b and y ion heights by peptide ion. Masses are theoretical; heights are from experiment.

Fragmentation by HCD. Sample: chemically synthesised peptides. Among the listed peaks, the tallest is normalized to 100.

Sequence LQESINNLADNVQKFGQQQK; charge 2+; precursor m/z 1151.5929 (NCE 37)
147.11 5 y1
242.15 100 b2
275.17 12 y2
371.19 28 b3
403.23 8 y3
458.22 25 b4
531.29 8 y4
588.31 56 y5
685.35 5 b6
735.38 63 y6
752.40 3 y13++
799.39 4 b7
863.47 52 y7
866.44 3 y15++
912.48 5 b8
966.50 4 y17++
991.53 15 y8
1090.60 10 y9
1204.64 22 y10
1319.67 20 y11
1390.71 24 y12
1503.79 5 y13
1617.83 5 y14
1731.88 7 y15

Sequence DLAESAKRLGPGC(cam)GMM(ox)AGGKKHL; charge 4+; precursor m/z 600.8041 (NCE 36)
132.10 67 y1
229.12 100 b2
269.16 80 y2
291.69 3 y5++
300.16 29 b3
320.20 8 y6++
355.72 8 y7++
397.26 12 y3
429.24 7 y8++
436.24 3 b8++
494.76 4 y9++
521.29 3 b10++
523.27 4 y10++
582.37 6 y5
605.32 9 y17+++
631.79 4 y12++
639.39 26 y6
658.01 23 y19+++
701.02 12 y20+++
706.85 25 b14++
710.43 24 y7
724.70 25 y21+++
857.47 10 y8
986.51 4 y19++

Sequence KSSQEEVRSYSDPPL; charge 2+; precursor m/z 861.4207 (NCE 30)
216.13 2 b2
229.15 27 y2
326.21 100 y3
441.23 1 y4
641.31 2 b11++
689.31 2 b6
698.82 31 b12++
747.35 13 b13++
788.38 2 b7
795.87 5 b14++
1162.57 3 y10
1194.57 2 b10
1281.61 2 b11
1291.62 2 y11
1396.63 33 b12
1419.68 1 y12

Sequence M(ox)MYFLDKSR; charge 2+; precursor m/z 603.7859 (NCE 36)
175.12 22 y1
262.15 12 y2
279.08 37 b2
309.68 3 y5++
383.22 8 y6++
390.25 67 y3
442.15 35 b3
464.75 8 y7++
505.27 38 y4
530.27 3 y8++
589.21 1 b4
618.36 62 y5
765.43 100 y6
928.49 99 y7
1059.53 18 y8

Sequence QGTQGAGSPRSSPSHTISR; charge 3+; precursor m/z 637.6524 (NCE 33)
175.12 3 y1
186.09 7 b2
262.15 1 y2
287.14 10 b3
307.17 2 y5++
375.24 2 y3
399.22 2 y7++
476.28 6 y4
606.29 1 b13++
612.83 14 y11++
613.34 7 y5
656.34 6 y12++
684.85 44 y13++
700.37 2 y6
720.37 26 y14++
748.88 100 y15++
797.43 5 y7
812.91 27 y16++
863.43 19 y17++
868.92 1 b18++
884.46 1 y8
891.95 17 y18++
971.49 2 y9